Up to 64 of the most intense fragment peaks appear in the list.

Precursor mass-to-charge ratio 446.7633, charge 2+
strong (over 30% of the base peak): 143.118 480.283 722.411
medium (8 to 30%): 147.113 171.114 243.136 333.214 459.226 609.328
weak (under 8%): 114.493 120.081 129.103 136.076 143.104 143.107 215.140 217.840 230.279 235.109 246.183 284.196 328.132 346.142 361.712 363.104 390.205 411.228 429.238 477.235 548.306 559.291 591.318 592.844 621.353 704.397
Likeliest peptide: GLLEFSVK - 0.50; or GILEFSVK - 0.50
Fragment assignments (best match): 143.118 a2, 722.411 y6, 480.283 y4, 609.328 y5, 171.114 b2, 243.136 internal LE, 333.214 y3, 147.113 y1, 215.140 internal LE-CO, 246.183 y2, 120.081 Imm-F, 477.235 internal LEFS, 591.318 y5-H2O, 361.712 y6(2+), 129.103 y1-H2O, 390.205 internal LEF, 284.196 b3, 235.109 internal FS, 704.397 y6-H2O

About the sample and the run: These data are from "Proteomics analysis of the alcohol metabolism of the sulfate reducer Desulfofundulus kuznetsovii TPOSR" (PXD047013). The sample originates from Desulfofundulus sp. TPOSR. Experimental condition: strain: TPOSR (DSM 110707); genome: GCF_011393055.1; material: cells; treatment: lactate (20 mM) as electron donor; time: mid-exponential phase. Digestion of the proteins employed trypsin. Spectra were acquired by HCD fragmentation; the instrument was Orbitrap Exploris 480.